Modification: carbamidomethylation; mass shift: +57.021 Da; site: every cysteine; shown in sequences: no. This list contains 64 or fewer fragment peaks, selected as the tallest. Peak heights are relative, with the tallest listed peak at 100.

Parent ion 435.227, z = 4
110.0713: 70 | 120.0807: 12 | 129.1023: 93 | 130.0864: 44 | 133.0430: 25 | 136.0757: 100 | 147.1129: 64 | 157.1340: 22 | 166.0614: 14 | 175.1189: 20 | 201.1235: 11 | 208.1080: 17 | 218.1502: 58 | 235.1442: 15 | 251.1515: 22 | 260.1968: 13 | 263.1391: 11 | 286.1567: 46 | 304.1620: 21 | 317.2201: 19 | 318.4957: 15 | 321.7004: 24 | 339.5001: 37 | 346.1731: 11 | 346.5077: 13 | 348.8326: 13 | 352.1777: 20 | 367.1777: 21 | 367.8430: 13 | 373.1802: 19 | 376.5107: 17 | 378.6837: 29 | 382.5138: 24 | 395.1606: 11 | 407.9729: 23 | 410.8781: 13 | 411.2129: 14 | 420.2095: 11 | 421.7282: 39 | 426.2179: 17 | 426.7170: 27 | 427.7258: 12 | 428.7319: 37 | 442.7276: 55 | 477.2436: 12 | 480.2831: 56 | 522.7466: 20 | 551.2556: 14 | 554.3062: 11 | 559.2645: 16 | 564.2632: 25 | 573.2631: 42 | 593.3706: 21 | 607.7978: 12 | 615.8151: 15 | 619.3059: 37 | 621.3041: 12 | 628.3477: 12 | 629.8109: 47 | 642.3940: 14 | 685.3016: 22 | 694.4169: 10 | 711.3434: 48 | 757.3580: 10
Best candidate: QPAQRPS(-18.01)HCTIYVAK, 80%; else anything else, 20%
Peak identities:
imm. H 110.0713
y1-H2O+ 129.1023
y1-NH3+ 130.0864
imm. C(cam) 133.0430
imm. Y 136.0757
y1+ 147.1129
y2-NH3+ 201.1235
b2-H2O+ 208.1080
y2+ 218.1502
internal YV-CO 235.1442
internal YV 263.1391
y3+ 317.2201
b9+++ 348.8326
b10+++ 382.5138
b11+++ 420.2095
y7++ 427.7258
b8++ 442.7276
y4+ 480.2831
b9++ 522.7466
b10-H2O++ 564.2632
b10++ 573.2631
y5+ 593.3706
b11-NH3++ 621.3041
b11++ 629.8109
y6+ 694.4169
b12++ 711.3434

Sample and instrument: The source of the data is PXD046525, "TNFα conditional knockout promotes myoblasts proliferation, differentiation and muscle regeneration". The biological source of the sample is Mus musculus. Experimental condition: material: primary myoblasts; genotype: floxed control (Tnf flox); time: 2 days differentiation; extract: cytoplasmic protein fraction. Proteins were proteolysed with trypsin. Measured on Orbitrap Exploris 480 (HCD).